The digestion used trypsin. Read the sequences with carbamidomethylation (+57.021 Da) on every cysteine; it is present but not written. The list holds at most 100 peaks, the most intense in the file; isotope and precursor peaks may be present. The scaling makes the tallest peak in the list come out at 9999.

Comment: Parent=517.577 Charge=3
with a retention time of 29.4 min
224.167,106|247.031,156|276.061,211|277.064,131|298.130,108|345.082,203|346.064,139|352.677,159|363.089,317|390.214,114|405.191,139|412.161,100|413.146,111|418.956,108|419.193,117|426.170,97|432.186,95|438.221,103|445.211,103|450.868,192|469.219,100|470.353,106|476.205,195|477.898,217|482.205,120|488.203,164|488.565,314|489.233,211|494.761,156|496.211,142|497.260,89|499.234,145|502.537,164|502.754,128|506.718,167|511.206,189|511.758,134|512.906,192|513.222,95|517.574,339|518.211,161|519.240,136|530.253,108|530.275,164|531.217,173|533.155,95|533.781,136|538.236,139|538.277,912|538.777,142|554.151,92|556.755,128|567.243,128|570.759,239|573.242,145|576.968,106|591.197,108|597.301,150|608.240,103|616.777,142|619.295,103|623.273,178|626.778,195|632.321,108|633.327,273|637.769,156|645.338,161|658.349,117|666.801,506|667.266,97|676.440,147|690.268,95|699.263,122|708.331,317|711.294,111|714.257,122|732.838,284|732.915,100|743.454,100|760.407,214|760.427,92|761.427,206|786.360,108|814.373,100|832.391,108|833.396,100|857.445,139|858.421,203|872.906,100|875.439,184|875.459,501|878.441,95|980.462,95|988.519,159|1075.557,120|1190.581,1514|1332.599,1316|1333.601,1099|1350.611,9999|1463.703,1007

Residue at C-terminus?
Lysine [K].

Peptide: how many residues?
Residue count: 13.

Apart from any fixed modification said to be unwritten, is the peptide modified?
No, none to report.

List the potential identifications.
SLCDSIDKLNEEK
P(correct): 99%

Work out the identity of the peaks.
276.061 → internal CD
405.191 → y3
438.221 → y7 2+
488.565 → y12 3+
494.761 → y8 2+
519.240 → y4
538.277 → y9 2+
538.777 → y9 2+ isotope
632.321 → y5
666.801 → y11-H2O 2+
760.407 → y6
857.445 → y7-H2O
858.421 → y7-NH3
875.439 → y7
988.519 → y8
1075.557 → y9
1190.581 → y10
1332.599 → y11-H2O
1333.601 → y11-H2O isotope
1350.611 → y11
1463.703 → y12